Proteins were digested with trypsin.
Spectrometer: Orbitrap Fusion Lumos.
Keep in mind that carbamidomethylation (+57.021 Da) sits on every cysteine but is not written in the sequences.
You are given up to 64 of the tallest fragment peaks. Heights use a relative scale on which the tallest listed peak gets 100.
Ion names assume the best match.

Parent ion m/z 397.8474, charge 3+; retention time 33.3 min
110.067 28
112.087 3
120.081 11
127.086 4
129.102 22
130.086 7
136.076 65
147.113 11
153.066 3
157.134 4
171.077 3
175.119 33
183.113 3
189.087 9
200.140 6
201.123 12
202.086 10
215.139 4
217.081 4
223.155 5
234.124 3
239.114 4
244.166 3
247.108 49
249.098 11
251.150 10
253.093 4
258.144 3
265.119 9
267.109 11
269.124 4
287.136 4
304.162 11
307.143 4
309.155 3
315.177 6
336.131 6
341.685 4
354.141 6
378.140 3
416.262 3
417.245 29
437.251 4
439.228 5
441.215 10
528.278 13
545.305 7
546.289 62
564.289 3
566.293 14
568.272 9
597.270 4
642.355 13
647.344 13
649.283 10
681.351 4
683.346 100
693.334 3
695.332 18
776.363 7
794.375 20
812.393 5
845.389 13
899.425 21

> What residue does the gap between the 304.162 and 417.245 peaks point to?
With a residue mass of 113.084, leucine or isoleucine (L/I) matches the gap of 113.083.

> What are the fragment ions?
112.087: immonium R-NH3; 136.076: immonium Y; 175.119: y1; 189.087: SE-CO internal; 217.081: SE internal; 239.114: EH-CO internal; 249.098: EH-H2O internal; 265.119: a2; 267.109: EH internal; 287.136: y2-NH3; 304.162: y2; 336.131: SEH-H2O internal; 354.141: SEH internal; 417.245: y3; 441.215: y7-H2O++; 528.278: y4-H2O; 546.289: y4; 683.346: y5; 794.375: y6-H2O; 812.393: y6; 899.425: y7

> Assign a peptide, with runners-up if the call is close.
EYSEHELER
Confidence in the match: confident, 99%

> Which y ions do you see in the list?
y1, y2, y3, y4, y5, y6 and y7.

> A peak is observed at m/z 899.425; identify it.
Peak at m/z 899.425, assigned y7: the last 7 residues (SEHELER), charge 1+.

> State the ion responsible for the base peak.
m/z 683.346 represents y5, namely the last 5 residues (HELER), charge 1+.